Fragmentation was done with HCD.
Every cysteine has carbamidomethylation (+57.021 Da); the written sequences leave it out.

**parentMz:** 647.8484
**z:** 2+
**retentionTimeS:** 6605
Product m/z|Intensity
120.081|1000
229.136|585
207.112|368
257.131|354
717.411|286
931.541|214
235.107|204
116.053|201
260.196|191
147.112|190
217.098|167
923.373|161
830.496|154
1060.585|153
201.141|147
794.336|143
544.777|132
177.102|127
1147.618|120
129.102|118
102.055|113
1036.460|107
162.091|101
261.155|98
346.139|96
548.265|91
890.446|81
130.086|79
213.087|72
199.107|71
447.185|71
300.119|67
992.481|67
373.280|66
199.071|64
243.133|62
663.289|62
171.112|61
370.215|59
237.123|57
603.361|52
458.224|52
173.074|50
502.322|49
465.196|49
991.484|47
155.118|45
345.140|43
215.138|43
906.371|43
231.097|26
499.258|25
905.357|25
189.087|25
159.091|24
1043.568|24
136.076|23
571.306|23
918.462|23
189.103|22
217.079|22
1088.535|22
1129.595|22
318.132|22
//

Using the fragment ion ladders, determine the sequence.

The neutral mass calculated from the precursor m/z 647.8484 and charge 2+ is 1293.682 Da.

y series, C-terminal end first, starting from the mass of water plus a proton (19.018):
y1 147.112: +128.094 = K
y2 260.196: +113.084 = L/I
y3 373.280: +113.084 = L/I
y4 502.322: +129.042 = E
y6 717.411: +215.089 = perhaps N + T, or Q + S (order unknown)
y7 830.496: +113.085 = L/I
y8 931.541: +101.045 = T
y9 1060.585: +129.044 = E
y10 1147.618: +87.033 = S
Taking the last y ion from MH+ leaves 147.07 = F

b series from the N-terminal end, starting value H+ (1.007):
b2 235.107: +234.100 = perhaps A + Y, or F + S, or H + P (order unknown)
b4 465.196: +230.089 = perhaps E + T, or M + V (order unknown)

From these steps alone: FSETL<gap 215.089>ELLK. Any L could be I.

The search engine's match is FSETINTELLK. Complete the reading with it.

- NT: calculated 215.091, observed 215.089
Total: 1293.682 Da calculated, 1293.682 Da from the precursor.

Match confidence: 99%
Matched peaks: 147.112: y1; 260.196: y2; 373.280: y3; 502.322: y4; 717.411: y6; 830.496: y7; 931.541: y8; 1060.585: y9; 1147.618: y10; 235.107: b2; 465.196: b4; 129.102: y1-H2O; 130.086: y1-NH3; 217.098: b2-H2O; 346.139: b3-H2O; 447.185: b4-H2O; 207.112: a2; 189.087: SE-CO internal; 199.071: SE-H2O internal; 213.087: ET-H2O internal; 215.138: TI internal; 217.079: SE internal; 231.097: ET internal; 243.133: EL internal; 345.140: NTE internal; 458.224: ETIN internal; 102.055: Imm-E; 120.081: Imm-F